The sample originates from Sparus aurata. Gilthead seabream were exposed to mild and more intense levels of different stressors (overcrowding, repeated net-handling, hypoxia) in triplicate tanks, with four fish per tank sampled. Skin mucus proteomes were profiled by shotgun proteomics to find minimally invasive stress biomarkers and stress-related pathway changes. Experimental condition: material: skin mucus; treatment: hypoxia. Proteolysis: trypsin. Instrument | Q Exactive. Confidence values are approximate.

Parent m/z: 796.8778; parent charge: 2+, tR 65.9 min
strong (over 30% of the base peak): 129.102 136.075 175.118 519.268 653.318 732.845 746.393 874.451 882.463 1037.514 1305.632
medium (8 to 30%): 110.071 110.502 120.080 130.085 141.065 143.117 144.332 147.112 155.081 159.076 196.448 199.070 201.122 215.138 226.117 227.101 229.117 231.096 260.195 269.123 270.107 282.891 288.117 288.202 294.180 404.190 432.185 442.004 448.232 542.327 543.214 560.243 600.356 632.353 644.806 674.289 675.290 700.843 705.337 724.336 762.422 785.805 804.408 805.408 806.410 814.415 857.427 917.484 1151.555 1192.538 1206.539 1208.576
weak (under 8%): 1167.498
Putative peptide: ASEPGNYQNIAC(cam)LR
How sure: 99%
Close rivals: none
Elemental formula: C66H105N21O23S | Calculated monoisotopic mass: 1591.7413 Da | Precursor error: -0.2 ppm | Bond coverage: 12 of 13 | Taxon: Sparus aurata | Observed mass: 1591.741 Da | Order not shown by the fragments: A1-S2
Identified fragments: Imm-Y at 136.075; b2-H2O at 141.065; int. PG at 155.081; b2 at 159.076; y1 at 175.118; int. EP at 227.101; int. PGN at 269.123; b3-H2O at 270.107; b3 at 288.117; y2 at 288.202; int. PGNY at 432.185; y3 at 448.232; y4 at 519.268; int. PGNYQ at 560.243; y5 at 632.353; y11-NH3(2+) at 644.806; y11(2+) at 653.318; int. PGNYQN at 674.289; y6 at 746.393; y7-NH3 at 857.427; y7 at 874.451; y8 at 1037.514; y9 at 1151.555; y10 at 1208.576; y11 at 1305.632